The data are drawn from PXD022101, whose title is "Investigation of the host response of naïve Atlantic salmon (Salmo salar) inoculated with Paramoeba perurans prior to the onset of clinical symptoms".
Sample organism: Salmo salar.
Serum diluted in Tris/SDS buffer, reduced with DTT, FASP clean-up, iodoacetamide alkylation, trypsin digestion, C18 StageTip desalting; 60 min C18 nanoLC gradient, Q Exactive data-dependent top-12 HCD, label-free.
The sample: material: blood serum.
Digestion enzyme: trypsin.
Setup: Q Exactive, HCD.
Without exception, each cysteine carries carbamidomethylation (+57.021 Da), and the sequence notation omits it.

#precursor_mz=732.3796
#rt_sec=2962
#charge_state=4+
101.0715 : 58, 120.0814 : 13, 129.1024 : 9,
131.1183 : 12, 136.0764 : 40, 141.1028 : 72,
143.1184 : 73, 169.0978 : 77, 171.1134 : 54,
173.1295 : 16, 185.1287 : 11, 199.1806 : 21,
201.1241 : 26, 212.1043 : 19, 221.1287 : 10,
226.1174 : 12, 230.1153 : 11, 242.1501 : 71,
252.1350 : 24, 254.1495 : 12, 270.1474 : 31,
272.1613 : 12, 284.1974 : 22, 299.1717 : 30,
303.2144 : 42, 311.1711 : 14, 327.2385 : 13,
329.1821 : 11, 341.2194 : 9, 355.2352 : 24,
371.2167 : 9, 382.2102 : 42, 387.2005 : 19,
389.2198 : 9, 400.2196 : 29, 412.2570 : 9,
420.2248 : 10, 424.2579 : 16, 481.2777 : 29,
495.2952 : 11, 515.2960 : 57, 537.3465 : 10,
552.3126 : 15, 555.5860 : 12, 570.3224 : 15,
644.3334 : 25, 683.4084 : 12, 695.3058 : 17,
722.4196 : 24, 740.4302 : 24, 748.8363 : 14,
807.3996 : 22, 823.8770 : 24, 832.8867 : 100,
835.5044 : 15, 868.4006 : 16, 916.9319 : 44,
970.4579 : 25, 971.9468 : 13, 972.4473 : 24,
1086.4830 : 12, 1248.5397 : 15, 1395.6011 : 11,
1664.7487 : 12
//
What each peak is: 303.2144 y2 | 515.2960 y4 | 644.3334 y5 | 807.3996 y6 | 970.4579 y7 | 1248.5397 y9 | 1395.6011 y10 | 748.8363 y11^2 | 1664.7487 y13 | 832.8867 y13^2 | 555.5860 y13^3 | 868.4006 y14^2 | 916.9319 y15^2 | 171.1134 b2 | 299.1717 b3 | 400.2196 b4 | 570.3224 b6 | 683.4084 b7 | 740.4302 b8 | 129.1024 y1-18 | 823.8770 y13-18^2 | 971.9468 y16-18^2 | 972.4473 y16-17^2 | 382.2102 b4-18 | 481.2777 b5-18 | 552.3126 b6-18 | 722.4196 b8-18 | 835.5044 b9-18 | 143.1184 a2 | 141.1028 PA-28 internal | 169.0978 PA internal | 173.1295 TV-28 internal | 185.1287 AI internal | 201.1241 TV internal | 212.1043 QT-18 internal | 226.1174 QP internal | 230.1153 QT internal | 242.1501 LQ internal | 254.1495 TVA-18 internal | 272.1613 TVA internal | 284.1974 VAI internal | 311.1711 VQT-18 internal | 329.1821 VQT internal | 341.2194 VAIG internal | 355.2352 LLQ internal | 412.2570 GLLQ internal | 695.3058 PATFYD internal | 101.0715 immonium Q | 120.0814 immonium F | 136.0764 immonium Y
Likeliest peptide: AVQTVAIGLLQPAPATFYDYYEPDRK
Confidence in the match: 0.99
Also possible: none close
Modified residues: none
Calculated mass: 2925.4913 Da
Species: Salmo salar
Stretches of unproven order: A1-V2, V5-A6, L9-Q11, P14-A15, Y18-D19, P23-D24, R25-K26